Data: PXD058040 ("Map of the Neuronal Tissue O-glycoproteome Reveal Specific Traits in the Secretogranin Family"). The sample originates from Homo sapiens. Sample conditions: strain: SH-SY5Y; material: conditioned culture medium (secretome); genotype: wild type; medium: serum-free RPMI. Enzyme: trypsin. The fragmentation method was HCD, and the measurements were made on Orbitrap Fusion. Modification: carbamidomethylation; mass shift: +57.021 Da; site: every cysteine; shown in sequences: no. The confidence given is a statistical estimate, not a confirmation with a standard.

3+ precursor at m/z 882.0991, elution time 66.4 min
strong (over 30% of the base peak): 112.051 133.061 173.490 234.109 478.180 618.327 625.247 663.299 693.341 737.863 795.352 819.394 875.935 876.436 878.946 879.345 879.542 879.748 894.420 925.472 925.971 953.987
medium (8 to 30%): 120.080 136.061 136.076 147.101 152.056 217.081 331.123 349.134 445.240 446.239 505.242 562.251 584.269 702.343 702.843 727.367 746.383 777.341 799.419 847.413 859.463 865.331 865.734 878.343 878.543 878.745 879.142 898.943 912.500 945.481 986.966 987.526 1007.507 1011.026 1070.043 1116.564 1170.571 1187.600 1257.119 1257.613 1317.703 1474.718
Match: FQSAAIGALQEASEAYLVGLFEDTN (prob. 99%)
Modified residues: none | Elemental formula: C118H178N28O41 | Theoretical neutral mass: 2643.2704 Da | Precursor mass error: +1.9 ppm | Matched intensity: 35% | Source protein: Histone H3.3 (H3-3A, P84243) | Location: 85-109 | Species: Homo sapiens | Measured neutral mass: 2643.275 Da
Labelled peaks: 133.061: y1, 234.109: y2, 349.134: y3, 478.180: y4, 625.247: y5, 795.352: y7, 894.420: y8, 1007.507: y9, 1170.571: y10, 505.242: b5, 618.327: b6, 746.383: b8, 859.463: b9, 987.526: b10, 1116.564: b11, 1187.600: b12, 1474.718: b15, 217.081: y2-NH3, 331.123: y3-H2O, 777.341: y7-H2O, 1257.613: b13-NH3, 120.080: imm(F), 136.076: imm(Y)